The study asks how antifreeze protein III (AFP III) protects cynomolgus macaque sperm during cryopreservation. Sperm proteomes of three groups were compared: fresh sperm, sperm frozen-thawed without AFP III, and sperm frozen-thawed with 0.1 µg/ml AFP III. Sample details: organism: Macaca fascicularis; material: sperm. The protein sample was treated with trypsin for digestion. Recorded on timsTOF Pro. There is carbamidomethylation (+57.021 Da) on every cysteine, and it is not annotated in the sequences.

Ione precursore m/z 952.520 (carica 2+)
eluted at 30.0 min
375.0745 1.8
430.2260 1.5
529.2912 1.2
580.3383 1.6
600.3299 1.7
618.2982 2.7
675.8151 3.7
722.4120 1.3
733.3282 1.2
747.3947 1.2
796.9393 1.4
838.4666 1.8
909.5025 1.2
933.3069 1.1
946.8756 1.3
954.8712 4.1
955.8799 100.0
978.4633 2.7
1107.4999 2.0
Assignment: VAAAPVAAATTAAPAAAAAAPAK 60%; or something else 40%
Neutral mass: 1903.025 Da
Peak annotations:
838.4666  y10
909.5025  y11
580.3383  b7
722.4120  b9